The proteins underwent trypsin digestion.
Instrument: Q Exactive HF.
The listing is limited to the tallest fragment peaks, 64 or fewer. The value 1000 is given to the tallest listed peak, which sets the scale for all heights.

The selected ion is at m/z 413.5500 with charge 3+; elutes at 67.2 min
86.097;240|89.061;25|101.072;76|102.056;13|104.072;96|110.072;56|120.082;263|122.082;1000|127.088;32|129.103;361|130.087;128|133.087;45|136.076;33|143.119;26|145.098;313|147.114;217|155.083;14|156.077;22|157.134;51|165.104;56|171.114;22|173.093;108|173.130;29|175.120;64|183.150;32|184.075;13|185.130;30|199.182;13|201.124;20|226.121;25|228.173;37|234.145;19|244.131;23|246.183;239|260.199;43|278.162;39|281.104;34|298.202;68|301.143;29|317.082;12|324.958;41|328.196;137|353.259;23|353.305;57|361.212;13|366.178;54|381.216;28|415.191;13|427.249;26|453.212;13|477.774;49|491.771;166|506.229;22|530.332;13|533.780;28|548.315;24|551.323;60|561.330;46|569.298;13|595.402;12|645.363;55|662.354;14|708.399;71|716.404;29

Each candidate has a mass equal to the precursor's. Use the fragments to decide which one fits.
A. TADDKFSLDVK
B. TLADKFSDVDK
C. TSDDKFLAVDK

A: TADDKFSLDVK.

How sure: 0.99
Annotation: 86.097 immonium L/I, 120.082 immonium F, 129.103 y1-H2O, 130.087 y1-NH3, 145.098 a2, 147.114 y1, 155.083 b2-H2O, 173.093 b2, 228.173 y2-H2O, 246.183 y2, 361.212 y3, 506.229 int(DDKF), 533.780 y9^2, 561.330 y5, 569.298 y10^2, 708.399 y6